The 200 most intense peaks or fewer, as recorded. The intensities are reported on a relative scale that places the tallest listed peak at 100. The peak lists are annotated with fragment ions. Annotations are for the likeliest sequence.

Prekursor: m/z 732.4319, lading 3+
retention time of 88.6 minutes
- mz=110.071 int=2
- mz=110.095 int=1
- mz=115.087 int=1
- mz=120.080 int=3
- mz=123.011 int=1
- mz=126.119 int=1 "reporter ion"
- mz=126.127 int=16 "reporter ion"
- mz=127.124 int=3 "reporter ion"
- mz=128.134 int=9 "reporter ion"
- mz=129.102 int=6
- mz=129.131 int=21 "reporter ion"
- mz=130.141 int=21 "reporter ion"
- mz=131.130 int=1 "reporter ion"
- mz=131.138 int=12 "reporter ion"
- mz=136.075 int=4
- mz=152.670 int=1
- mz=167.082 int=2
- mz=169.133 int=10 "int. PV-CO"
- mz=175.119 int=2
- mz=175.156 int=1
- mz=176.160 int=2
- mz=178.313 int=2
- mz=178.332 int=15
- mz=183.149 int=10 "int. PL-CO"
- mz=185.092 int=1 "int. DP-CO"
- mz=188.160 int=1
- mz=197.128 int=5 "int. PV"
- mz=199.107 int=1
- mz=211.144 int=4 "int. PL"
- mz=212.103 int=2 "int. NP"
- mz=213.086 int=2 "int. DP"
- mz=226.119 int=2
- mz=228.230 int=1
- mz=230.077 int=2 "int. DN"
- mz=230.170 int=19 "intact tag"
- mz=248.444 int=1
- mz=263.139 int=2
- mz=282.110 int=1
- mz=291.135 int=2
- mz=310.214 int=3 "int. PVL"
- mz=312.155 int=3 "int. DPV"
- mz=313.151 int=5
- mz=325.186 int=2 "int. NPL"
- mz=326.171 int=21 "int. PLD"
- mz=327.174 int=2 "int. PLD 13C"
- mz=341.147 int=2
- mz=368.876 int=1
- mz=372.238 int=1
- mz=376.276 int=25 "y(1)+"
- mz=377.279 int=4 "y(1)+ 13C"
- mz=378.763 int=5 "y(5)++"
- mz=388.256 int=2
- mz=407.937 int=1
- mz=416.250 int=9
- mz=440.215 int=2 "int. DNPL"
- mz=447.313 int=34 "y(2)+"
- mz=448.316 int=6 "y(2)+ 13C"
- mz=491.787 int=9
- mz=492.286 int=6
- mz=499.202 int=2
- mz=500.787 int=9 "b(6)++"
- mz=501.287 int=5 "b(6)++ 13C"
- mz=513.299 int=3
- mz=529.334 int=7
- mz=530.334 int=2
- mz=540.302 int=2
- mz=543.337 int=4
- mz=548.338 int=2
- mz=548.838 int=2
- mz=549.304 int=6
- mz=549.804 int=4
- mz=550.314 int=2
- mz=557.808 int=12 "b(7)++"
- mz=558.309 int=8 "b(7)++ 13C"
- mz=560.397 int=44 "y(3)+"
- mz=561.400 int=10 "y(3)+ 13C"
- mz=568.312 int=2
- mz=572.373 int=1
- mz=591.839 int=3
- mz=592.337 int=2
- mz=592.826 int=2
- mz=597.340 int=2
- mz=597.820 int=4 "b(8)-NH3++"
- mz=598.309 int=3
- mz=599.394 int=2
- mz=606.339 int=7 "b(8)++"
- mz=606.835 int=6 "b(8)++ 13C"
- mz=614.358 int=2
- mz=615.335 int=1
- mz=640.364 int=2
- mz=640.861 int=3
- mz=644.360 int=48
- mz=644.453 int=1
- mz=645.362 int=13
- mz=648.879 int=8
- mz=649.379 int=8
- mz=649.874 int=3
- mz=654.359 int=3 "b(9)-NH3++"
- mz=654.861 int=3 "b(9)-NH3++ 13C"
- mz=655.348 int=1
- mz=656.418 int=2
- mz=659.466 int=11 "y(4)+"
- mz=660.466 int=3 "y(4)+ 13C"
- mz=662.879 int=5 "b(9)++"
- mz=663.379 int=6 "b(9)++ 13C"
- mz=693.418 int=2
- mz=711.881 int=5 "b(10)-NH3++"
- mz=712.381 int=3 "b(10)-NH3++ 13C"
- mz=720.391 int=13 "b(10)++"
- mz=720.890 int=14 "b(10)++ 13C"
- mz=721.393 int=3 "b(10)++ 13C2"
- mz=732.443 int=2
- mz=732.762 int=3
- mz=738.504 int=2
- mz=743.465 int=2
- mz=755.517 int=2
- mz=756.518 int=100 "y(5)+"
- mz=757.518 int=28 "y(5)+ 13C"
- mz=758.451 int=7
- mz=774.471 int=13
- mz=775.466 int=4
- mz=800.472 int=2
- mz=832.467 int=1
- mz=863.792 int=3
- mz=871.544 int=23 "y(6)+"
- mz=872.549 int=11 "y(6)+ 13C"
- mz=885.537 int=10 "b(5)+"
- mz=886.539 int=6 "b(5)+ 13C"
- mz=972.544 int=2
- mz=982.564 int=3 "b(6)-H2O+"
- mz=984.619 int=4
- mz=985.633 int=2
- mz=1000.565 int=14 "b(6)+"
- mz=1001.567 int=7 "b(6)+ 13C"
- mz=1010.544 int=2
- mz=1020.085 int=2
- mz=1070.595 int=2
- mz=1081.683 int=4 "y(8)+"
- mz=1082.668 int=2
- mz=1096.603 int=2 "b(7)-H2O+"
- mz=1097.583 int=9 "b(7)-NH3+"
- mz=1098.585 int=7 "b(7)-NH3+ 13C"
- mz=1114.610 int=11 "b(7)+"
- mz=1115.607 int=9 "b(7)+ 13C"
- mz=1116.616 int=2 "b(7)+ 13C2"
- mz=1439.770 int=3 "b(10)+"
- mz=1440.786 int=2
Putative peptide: WLDLK(+229.16)DNPLDPVLAK(+229.16)
ID confidence: 0.99
Close rivals: none found
Modified residues: a TMT 6/10/11-plex tag on K5 and a TMT 6/10/11-plex tag on K15
Calculated mass: 2194.2767 Da
Share of listed intensity explained: 69%
Bonds covered: 10 of 14
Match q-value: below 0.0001
Protein match: Leucine-rich repeat-containing protein 59 (LRRC59, Q96AG4)
Residues: 112-126
Neutral mass: 2194.274 Da
Order not shown by the fragments: W1-K5

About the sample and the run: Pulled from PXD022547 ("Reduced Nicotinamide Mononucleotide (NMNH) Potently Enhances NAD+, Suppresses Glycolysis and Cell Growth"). Taxonomy: Homo sapiens. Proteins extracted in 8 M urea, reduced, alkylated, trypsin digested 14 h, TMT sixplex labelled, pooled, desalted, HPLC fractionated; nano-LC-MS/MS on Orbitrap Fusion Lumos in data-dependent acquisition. The sample: material: cultured cells. Protease: trypsin. The peptide ions were fragmented by HCD; the mass spectrometer was Orbitrap Fusion Lumos.